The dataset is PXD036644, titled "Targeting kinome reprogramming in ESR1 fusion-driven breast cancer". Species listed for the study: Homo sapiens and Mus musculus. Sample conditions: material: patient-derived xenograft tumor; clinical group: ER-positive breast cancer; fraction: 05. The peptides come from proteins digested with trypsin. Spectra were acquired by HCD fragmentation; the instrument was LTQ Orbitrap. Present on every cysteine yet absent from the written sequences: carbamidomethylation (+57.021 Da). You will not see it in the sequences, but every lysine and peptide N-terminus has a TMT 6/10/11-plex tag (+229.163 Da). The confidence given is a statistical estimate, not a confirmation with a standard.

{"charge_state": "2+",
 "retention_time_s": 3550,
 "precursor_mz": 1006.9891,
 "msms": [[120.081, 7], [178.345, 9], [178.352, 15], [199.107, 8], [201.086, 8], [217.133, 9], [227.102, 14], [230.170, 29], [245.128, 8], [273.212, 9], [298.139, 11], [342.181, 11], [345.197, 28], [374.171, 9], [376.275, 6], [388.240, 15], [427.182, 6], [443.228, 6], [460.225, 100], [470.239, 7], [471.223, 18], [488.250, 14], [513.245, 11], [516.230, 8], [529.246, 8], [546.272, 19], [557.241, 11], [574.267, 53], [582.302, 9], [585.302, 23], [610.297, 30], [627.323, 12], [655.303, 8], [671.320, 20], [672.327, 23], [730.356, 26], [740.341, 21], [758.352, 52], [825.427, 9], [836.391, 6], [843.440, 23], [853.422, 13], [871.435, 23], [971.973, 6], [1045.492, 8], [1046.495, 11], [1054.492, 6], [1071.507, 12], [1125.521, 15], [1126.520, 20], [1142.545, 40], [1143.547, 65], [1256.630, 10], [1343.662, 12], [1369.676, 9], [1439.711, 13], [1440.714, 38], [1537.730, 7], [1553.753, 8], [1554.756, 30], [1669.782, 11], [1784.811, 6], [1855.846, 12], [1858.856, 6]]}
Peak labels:
516.230 → y5
672.327 → y6 +R
1045.492 → y9 +PFE
1142.545 → y10 +P
1439.711 → y13 +PSL
1553.753 → y14 +N
345.197 → b1 +D
460.225 → b2 +D
574.267 → b3 +N
671.320 → b4 +P
758.352 → b5 +S
871.435 → b6 +L
201.086 → y2-H2O
655.303 → y6-NH3
1125.521 → y10-NH3
557.241 → b3-NH3
740.341 → b5-H2O
853.422 → b6-H2O
546.272 → a3
730.356 → a5
843.440 → a6
199.107 → internal-PE-CO
217.133 → internal-PF-CO
227.102 → internal-PE
245.128 → internal-PF
298.139 → internal-PEA
342.181 → internal-PPF
374.171 → internal-PFE
427.182 → internal-PEAE
471.223 → internal-PPFE
627.323 → internal-PPFER
120.081 → immonium F
230.170 → intact tag
1126.520 → y10-NH3 isotope
Possible identities: {"DDNPSLPPFERPEAEA": 0.99}
Elemental formula: C85[13C]4H134N21[15N]O31
Theoretical neutral mass: 2011.9690 Da
Precursor mass error: -2.7 ppm
Intensity explained: 62%
Cleavages seen: 9 of 15
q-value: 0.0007
Species: Mus musculus
Precursor neutral mass: 2011.964 Da
Specificity: one end was not made by the enzyme